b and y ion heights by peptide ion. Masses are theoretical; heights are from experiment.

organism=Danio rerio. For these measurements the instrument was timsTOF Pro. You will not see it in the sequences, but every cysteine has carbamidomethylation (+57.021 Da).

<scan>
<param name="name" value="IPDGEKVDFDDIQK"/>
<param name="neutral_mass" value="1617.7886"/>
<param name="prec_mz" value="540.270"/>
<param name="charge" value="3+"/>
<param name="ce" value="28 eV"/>
<mass_to_charge>211.1441 275.1714 388.2554 503.2824 512.2351 558.7640 616.2775 618.3093 640.3301 647.3197 704.8332 753.3596 765.3777 880.4047 979.4731 1231.5477</mass_to_charge>
<intensity>56 12 100 13 42 51 92 51 43 88 58 57 67 37 25 38</intensity>
<ann>"b2" "y2" "y3" "y4" "b5" "b10^2" "b11^2" "y5" "b6" "y11^2" "y12^2" "y13^2" "y6" "y7" "y8" "b11"</ann>
</scan>

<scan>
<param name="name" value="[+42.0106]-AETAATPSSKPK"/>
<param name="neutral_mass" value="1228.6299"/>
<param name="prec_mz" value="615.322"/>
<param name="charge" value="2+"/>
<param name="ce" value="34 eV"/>
<mass_to_charge>243.0975 244.1656 344.1452 372.2605 415.1823 459.2926 486.2195 546.3246 587.2672 643.3774 744.4250 815.4622 886.4993 987.5469 1116.5895</mass_to_charge>
<intensity>75 72 30 23 53 65 21 59 41 100 9 74 49 41 37</intensity>
<ann>"b2" "y2" "b3" "y3" "b4" "y4" "b5" "y5" "b6" "y6" "y7" "y8" "y9" "y10" "y11"</ann>
</scan>

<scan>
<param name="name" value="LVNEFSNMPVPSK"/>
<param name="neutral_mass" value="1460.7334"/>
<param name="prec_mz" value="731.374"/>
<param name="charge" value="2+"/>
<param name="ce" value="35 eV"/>
<mass_to_charge>234.1448 327.2027 331.1976 430.2660 456.2453 527.3188 603.3137 658.3593 690.3457 772.4022 859.4342 935.4291 1006.5026 1249.5881</mass_to_charge>
<intensity>7 50 100 17 23 73 22 22 32 34 7 7 32 7</intensity>
<ann>"y2" "b3" "y3" "y4" "b4" "y5" "b5" "y6" "b6" "y7" "y8" "b8" "y9" "y11"</ann>
</scan>

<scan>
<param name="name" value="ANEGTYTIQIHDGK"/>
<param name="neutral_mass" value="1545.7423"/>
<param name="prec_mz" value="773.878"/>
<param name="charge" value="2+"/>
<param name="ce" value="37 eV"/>
<mass_to_charge>315.1299 319.1612 372.1514 456.2201 473.1991 569.3042 636.2624 697.3628 737.3101 810.4468 850.3941 911.4945 978.4527 1074.5579 1091.5367 1175.6055 1232.6270 1343.6227</mass_to_charge>
<intensity>18 67 41 67 54 66 41 100 32 71 71 94 32 58 11 23 28 17</intensity>
<ann>"b3" "y3" "b4" "y4" "b5" "y5" "b6" "y6" "b7" "y7" "b8" "y8" "b9" "y9" "b10" "y10" "y11" "b12"</ann>
</scan>

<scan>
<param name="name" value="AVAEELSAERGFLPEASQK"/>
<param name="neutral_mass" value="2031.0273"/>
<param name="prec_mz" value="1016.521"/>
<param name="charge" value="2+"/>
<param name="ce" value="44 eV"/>
<mass_to_charge>242.1499 433.2405 500.2351 613.3192 659.3359 700.3512 772.4199 976.5098 1373.7059 1661.8494</mass_to_charge>
<intensity>37 69 100 15 89 40 16 15 63 71</intensity>
<ann>"b3" "y4" "b5" "b6" "y6" "b7" "y7" "y9" "b13" "y15"</ann>
</scan>

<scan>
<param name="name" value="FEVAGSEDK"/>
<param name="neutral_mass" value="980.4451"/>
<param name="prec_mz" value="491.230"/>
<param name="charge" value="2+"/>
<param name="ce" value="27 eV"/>
<mass_to_charge>262.1397 277.1183 376.1867 391.1823 478.2144 504.2453 535.2358 606.2729 705.3414 720.3199 834.3840 835.3469</mass_to_charge>
<intensity>100 62 30 88 51 42 27 13 11 42 43 56</intensity>
<ann>"y2" "b2" "b3" "y3" "y4" "b5" "y5" "y6" "y7" "b7" "y8" "b8"</ann>
</scan>

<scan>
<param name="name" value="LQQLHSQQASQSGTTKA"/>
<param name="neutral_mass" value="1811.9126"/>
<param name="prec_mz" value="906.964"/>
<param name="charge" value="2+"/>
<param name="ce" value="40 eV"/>
<mass_to_charge>218.1499 242.1499 319.1976 370.2085 420.2453 477.2668 483.2926 564.2988 620.3515 692.3574 707.3835 779.3894 835.4421 850.4265 963.5007 1034.5377 1106.5437 1121.5698 1193.5757 1330.6346 1393.6819</mass_to_charge>
<intensity>90 16 67 63 18 100 30 14 69 49 44 19 27 64 32 49 62 45 29 12 15</intensity>
<ann>"y2" "b2" "y3" "b3" "y4" "y5" "b4" "y6" "b5" "y7" "b6" "y8" "b7" "y9" "b8" "b9" "y11" "b10" "y12" "y13" "b13"</ann>
</scan>

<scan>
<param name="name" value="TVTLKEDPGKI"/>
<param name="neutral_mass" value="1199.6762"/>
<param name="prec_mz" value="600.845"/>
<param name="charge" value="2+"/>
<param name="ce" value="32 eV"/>
<mass_to_charge>201.1234 260.1969 302.1711 317.2183 414.2711 415.2551 529.2980 543.3501 658.3406 672.3926 786.4356 787.4196 884.4724 899.5197 941.4938 1000.5673</mass_to_charge>
<intensity>13 22 11 4 100 14 10 14 18 16 34 52 15 4 3 25</intensity>
<ann>"b2" "y2" "b3" "y3" "y4" "b4" "y5" "b5" "y6" "b6" "y7" "b7" "b8" "y8" "b9" "y9"</ann>
</scan>

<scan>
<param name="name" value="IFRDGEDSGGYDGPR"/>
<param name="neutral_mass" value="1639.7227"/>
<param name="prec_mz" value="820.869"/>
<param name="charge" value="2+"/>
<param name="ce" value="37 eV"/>
<mass_to_charge>272.1717 329.1932 417.2609 532.2878 589.3093 664.3049 718.3519 808.3584 833.3788 923.3854 1034.4537 1109.4495 1224.4763 1312.5441</mass_to_charge>
<intensity>35 100 24 46 15 15 23 21 14 7 6 6 12 15</intensity>
<ann>"y2" "y3" "b3" "b4" "b5" "y6" "b6" "y8" "b7" "y9" "b10" "y11" "y12" "b12"</ann>
</scan>

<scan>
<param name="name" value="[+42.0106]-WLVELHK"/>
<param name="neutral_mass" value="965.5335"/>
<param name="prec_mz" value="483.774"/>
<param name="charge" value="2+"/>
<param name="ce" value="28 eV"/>
<mass_to_charge>284.1717 397.2558 441.2496 526.2984 570.2922 625.3668 683.3763 820.4352</mass_to_charge>
<intensity>59 28 12 100 6 82 10 3</intensity>
<ann>"y2" "y3" "b3" "y4" "b4" "y5" "b5" "b6"</ann>
</scan>

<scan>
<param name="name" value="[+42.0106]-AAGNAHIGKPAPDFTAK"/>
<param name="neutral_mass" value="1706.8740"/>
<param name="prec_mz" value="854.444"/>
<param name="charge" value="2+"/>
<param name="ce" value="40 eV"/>
<mass_to_charge>319.1976 356.1565 427.1936 466.2660 564.2525 677.3365 678.3457 734.3580 846.4356 862.4530 1030.5428 1031.5520</mass_to_charge>
<intensity>48 65 61 13 27 87 13 72 20 100 13 15</intensity>
<ann>"y3" "b4" "b5" "y4" "b6" "b7" "y6" "b8" "y8" "b9" "b11" "y10"</ann>
</scan>

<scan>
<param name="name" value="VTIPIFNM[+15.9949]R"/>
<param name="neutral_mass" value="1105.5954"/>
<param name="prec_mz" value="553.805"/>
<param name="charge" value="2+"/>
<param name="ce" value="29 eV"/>
<mass_to_charge>322.1544 436.1973 583.2657 696.3497 793.4025 906.4866 1007.5342</mass_to_charge>
<intensity>31 51 59 41 100 54 20</intensity>
<ann>"y2" "y3" "y4" "y5" "y6" "y7" "y8"</ann>
</scan>

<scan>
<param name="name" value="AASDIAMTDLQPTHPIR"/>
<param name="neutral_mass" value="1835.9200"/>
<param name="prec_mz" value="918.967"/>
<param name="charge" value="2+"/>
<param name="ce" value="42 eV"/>
<mass_to_charge>345.1405 385.2558 458.2245 522.3147 529.2617 623.3624 660.3021 720.4152 761.3498 848.4737 876.3768 961.5578 989.4608 1076.5847 1117.5194 1177.6324 1308.6729 1379.7100 1452.6787 1492.7941</mass_to_charge>
<intensity>100 63 59 63 26 13 41 46 57 26 74 84 38 56 16 50 15 16 13 15</intensity>
<ann>"b4" "y3" "b5" "y4" "b6" "y5" "b7" "y6" "b8" "y7" "b9" "y8" "b10" "y9" "b11" "y10" "y11" "y12" "b14" "y13"</ann>
</scan>

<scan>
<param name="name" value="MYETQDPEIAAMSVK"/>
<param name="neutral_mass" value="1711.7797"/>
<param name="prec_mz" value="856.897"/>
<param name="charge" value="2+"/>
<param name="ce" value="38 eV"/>
<mass_to_charge>295.1111 333.2133 424.1537 464.2537 525.2014 535.2908 606.3279 653.2599 719.4120 768.2869 945.5074 994.3823 1060.5343 1188.5929 1249.5405</mass_to_charge>
<intensity>58 63 70 63 40 70 49 51 15 90 100 63 75 40 30</intensity>
<ann>"b2" "y3" "b3" "y4" "b4" "y5" "y6" "b5" "y7" "b6" "y9" "b8" "y10" "y11" "b11"</ann>
</scan>